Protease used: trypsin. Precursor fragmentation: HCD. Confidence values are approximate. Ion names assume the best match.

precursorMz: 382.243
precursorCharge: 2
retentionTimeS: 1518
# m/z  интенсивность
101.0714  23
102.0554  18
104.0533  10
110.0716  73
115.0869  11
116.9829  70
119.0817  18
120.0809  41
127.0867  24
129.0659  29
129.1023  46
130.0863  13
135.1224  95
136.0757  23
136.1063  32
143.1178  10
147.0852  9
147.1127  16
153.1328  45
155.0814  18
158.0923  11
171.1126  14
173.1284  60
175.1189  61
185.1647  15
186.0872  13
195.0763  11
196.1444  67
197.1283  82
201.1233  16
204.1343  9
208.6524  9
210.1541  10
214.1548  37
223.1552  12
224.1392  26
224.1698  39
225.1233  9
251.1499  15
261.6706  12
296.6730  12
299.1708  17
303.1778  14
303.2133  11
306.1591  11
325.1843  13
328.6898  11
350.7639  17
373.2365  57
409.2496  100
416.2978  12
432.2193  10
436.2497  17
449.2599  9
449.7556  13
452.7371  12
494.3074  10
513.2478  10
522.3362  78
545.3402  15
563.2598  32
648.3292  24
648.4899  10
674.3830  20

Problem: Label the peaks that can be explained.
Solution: 101.0714 is a1, 135.1224 is y1-H2O, 136.1063 is y1-NH3, 153.1328 is y1, 214.1548 is a2, 224.1392 is b2-H2O, 224.1698 is y2, 225.1233 is b2-NH3, 261.6706 is y5++, 299.1708 is int LGQ, 373.2365 is prec-H2O++, 409.2496 is y4, 522.3362 is y5

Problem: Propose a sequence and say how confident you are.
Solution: QILGQAK[Label:13C(6)], 0.98